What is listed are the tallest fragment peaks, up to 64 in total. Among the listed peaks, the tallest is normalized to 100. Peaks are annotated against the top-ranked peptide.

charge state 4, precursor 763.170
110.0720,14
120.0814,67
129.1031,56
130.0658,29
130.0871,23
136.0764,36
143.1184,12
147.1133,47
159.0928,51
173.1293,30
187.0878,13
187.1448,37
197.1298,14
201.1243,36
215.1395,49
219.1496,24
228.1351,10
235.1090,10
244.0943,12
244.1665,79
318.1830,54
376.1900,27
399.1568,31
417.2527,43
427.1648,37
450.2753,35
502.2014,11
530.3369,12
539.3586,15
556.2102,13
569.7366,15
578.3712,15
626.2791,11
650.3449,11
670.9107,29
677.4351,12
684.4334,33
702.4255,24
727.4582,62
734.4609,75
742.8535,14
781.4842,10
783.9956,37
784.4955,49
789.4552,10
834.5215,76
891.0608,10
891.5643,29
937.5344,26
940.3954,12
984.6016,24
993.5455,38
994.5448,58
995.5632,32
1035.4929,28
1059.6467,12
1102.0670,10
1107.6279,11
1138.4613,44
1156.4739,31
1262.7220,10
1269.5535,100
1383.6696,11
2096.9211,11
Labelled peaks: 110.07 [H immonium]; 120.08 [F immonium]; 129.10 [y1-H2O+]; 130.09 [y1-NH3+]; 147.11 [y1+]; 159.09 [W immonium]; 173.13 [int. SL-CO]; 187.14 [int. IT-CO]; 197.13 [y3++]; 201.12 [int. SL]; 215.14 [int. IT]; 244.09 [int. EN]; 427.16 [b3+]; 450.28 [y4+]; 556.21 [b4+]; 569.74 [b9-H2O++]; 578.37 [y5+]; 626.28 [b10-H2O++]; 670.91 [y12++]; 677.44 [y6+]; 727.46 [y13++]; 734.46 [y7+]; 784.00 [y14++]; 784.50 [y14++ isotope]; 834.52 [y15++]; 891.06 [y16++]; 940.40 [b7+]; 984.60 [y9+]; 1102.07 [b18++]; 1138.46 [b9-H2O+]; 1156.47 [b9+]; 1269.55 [b10+]
Proposed peptide: [Gln->pyro-Glu]-QEWENNRESLITLIEKVHIGVKGFVK - 99%
Chemical formula: C139H221N37O40
Calculated mass: 3048.6397 Da
Residues whose order the peaks leave open: Q1-W3, N5-R7, E8-S9, E15-V17, F24-V25

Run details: The sample under study is from Homo sapiens. The proteins had been digested by trypsin. These are HCD spectra.